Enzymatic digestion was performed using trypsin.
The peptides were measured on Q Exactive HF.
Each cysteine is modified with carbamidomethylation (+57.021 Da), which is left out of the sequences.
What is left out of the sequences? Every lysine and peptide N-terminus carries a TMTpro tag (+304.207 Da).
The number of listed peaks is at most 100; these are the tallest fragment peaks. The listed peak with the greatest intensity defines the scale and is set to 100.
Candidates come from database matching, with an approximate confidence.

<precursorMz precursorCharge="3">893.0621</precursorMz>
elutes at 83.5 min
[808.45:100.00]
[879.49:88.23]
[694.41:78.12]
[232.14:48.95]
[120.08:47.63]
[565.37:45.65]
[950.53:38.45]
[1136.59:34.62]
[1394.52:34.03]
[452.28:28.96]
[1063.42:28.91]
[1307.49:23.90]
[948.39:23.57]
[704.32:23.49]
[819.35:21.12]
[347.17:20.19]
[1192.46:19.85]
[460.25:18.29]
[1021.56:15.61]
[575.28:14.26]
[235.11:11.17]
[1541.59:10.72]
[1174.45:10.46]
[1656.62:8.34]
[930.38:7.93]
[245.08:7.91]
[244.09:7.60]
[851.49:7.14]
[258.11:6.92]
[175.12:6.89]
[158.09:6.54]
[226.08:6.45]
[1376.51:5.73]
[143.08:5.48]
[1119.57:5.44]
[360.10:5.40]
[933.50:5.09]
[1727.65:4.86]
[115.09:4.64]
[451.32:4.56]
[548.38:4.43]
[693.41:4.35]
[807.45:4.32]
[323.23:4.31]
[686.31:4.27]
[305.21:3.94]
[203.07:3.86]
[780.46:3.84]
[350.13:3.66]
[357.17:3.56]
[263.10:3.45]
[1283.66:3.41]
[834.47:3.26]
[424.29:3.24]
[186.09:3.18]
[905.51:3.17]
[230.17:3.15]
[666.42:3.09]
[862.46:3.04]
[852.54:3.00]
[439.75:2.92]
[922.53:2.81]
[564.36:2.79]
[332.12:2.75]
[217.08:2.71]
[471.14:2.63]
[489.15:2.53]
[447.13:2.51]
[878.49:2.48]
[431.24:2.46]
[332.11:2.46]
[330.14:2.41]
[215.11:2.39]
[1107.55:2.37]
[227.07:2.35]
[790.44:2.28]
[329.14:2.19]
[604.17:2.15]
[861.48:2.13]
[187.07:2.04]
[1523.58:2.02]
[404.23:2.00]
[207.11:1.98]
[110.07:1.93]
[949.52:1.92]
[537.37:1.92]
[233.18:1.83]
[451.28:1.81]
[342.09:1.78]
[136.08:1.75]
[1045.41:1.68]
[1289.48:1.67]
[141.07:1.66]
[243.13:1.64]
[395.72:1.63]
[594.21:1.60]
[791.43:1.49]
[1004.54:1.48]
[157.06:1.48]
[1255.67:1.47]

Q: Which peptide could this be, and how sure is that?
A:
* FLENAAADFSDEDEDEDIDGR (99%)

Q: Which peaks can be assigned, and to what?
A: 175.12 y1 +R, 232.14 y2 +G, 347.17 y3 +D, 460.25 y4 +I, 575.28 y5 +D, 704.32 y6 +E, 819.35 y7 +D, 948.39 y8 +E, 1063.42 y9 +D, 1192.46 y10 +E, 1307.49 y11 +D, 1394.52 y12 +S, 1541.59 y13 +F, 1656.62 y14 +D, 1727.65 y15 +A, 452.28 b1 +F, 565.37 b2 +L, 694.41 b3 +E, 808.45 b4 +N, 879.49 b5 +A, 950.53 b6 +A, 1021.56 b7 +A, 1136.59 b8 +D, 1283.66 b9 +F, 158.09 y1-NH3, 215.11 y2-NH3, 330.14 y3-NH3, 686.31 y6-H2O, 930.38 y8-H2O, 1045.41 y9-H2O, 1174.45 y10-H2O, 1289.48 y11-H2O, 1376.51 y12-H2O, 1523.58 y13-H2O, 790.44 b4-H2O, 791.43 b4-NH3, 861.48 b5-H2O, 862.46 b5-NH3, 933.50 b6-NH3, 1004.54 b7-NH3, 1119.57 b8-NH3, 424.29 a1, 537.37 a2, 666.42 a3, 780.46 a4, 851.49 a5, 922.53 a6, 1255.67 a9, 115.09 internal AA-CO, 143.08 internal AA, 186.09 internal NA, 187.07 internal AD, 203.07 internal SD, 207.11 internal FS-CO, 217.08 internal DE-CO, 226.08 internal EN-H2O, 227.07 internal DE-H2O, 235.11 internal FS, 243.13 internal LE, 244.09 internal EN, 245.08 internal DE, 258.11 internal AAD, 263.10 internal DF, 329.14 internal AAAD, 332.11 internal SDE, 332.12 internal DFS-H2O, 342.09 internal DED-H2O, 350.13 internal DFS, 357.17 internal LEN, 360.10 internal DED, 447.13 internal SDED, 489.15 internal DEDE, 120.08 immonium F, 305.21 tag ion

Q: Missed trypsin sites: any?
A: No missed sites.

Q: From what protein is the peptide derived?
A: Striatin (Strn, P70483), residues 236 to 256 (shared; other genes: 1).